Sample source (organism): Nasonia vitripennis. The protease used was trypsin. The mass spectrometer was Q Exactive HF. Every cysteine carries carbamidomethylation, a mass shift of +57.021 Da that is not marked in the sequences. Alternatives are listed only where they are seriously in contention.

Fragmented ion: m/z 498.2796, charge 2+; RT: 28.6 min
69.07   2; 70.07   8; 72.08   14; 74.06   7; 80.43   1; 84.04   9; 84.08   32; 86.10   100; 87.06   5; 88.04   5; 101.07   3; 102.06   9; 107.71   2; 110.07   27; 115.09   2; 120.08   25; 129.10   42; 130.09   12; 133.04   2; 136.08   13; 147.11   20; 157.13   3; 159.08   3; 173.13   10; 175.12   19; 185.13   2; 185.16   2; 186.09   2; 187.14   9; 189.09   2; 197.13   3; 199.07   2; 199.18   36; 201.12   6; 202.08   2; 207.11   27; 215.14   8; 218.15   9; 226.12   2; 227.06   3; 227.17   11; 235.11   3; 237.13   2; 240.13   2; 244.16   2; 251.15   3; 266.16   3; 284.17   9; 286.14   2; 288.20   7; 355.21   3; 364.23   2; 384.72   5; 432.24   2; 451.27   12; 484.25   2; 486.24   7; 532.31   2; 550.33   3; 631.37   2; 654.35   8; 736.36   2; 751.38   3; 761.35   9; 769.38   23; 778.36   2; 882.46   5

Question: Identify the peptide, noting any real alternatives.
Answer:
  ILDGIEAHK (99%)

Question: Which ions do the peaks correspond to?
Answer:
m/z 86.10: imm(L/I)
m/z 129.10: y1-18
m/z 199.18: a2
m/z 84.08: imm(K-17)
m/z 110.07: imm(H)
m/z 769.38: y7
m/z 147.11: y1
m/z 130.09: y1-17
m/z 227.17: b2
m/z 102.06: imm(E)
m/z 284.17: y2
m/z 84.04: imm(E-18)
m/z 654.35: y6
m/z 882.46: y8
m/z 88.04: imm(D)
m/z 355.21: y3
m/z 266.16: y2-18
m/z 484.25: y4
m/z 286.14: LDG internal